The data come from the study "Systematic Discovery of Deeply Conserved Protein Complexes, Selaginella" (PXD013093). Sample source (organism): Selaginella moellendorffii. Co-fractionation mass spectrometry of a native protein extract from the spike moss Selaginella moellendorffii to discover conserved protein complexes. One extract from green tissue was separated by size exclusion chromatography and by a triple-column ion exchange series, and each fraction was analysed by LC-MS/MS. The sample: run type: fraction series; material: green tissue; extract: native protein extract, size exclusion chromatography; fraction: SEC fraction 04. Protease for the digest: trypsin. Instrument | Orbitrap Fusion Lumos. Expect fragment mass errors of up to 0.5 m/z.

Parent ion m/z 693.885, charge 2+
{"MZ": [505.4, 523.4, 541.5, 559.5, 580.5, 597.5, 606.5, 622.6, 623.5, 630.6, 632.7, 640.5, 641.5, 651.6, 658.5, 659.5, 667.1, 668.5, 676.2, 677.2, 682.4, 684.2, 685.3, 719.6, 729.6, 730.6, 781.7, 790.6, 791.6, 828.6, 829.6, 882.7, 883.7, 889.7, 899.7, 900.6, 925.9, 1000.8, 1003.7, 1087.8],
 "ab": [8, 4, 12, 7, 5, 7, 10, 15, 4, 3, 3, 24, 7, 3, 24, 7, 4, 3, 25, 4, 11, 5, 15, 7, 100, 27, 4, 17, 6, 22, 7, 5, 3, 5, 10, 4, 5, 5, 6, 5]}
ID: VSLSTAVPGAVNSGK [confident, 99%]
Mods: none | Calculated monoisotopic mass: 1385.7514 Da | Explained intensity: 64% | Bond coverage: 6 of 14 | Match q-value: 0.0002 | Residues whose order the peaks leave open: V1-L3, P8-A10, V11-K15
Fragment matches: 729.6 -> y8, 730.6 -> y8 M+1, 658.5 -> b7, 640.5 -> b7-18, 828.6 -> y9, 685.3 -> parent-18(2+), 541.5 -> b6-18, 899.7 -> y10, 559.5 -> b6, 829.6 -> y9 M+1, 659.5 -> b7 M+1, 641.5 -> b7-18 M+1, 1000.8 -> y11, 882.7 -> y10-17, 1087.8 -> y12, 900.6 -> y10 M+1, 883.7 -> b10, 630.6 -> a7